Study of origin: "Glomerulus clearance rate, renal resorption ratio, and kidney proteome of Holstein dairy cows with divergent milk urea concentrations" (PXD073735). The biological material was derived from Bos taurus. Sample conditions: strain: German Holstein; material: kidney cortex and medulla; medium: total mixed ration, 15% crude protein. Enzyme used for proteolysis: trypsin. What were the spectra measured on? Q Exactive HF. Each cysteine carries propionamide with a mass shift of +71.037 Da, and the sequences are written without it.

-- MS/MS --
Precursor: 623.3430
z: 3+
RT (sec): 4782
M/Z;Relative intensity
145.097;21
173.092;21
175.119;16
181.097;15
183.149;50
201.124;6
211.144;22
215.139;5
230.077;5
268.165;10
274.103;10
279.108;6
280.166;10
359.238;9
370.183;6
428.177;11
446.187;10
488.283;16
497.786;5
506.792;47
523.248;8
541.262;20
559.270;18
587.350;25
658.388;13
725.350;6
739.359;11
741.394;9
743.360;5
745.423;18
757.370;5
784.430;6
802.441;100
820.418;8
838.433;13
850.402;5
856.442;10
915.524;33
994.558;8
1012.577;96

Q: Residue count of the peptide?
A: The peptide has 19 residues.

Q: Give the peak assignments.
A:
175.119 y1
359.238 y3
488.283 y4
587.350 y5
658.388 y6
745.423 y7
802.441 y8
915.524 y9
1012.577 y10
506.792 y10++
173.092 b2
446.187 b5
559.270 b6
757.370 b8
856.442 b9
784.430 y8-H2O
994.558 y10-H2O
497.786 y10-H2O++
428.177 b5-H2O
541.262 b6-H2O
739.359 b8-H2O
838.433 b9-H2O
145.097 a2
183.149 int. LP-CO
201.124 int. TV
211.144 int. LP
268.165 int. PLG
274.103 int. SAD

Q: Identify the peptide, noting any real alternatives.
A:
1. TASADLPTVPLGSAVEAIR	high

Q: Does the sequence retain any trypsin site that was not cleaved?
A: It has none.

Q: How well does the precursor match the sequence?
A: Calculated m/z: 623.3423; error: +1.1 ppm.

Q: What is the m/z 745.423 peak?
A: Peak at m/z 745.423, assigned y7: the last 7 residues (SAVEAIR), charge 1+.

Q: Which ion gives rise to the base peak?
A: The signal at m/z 802.441 corresponds to y8, namely the last 8 residues (GSAVEAIR), charge 1+.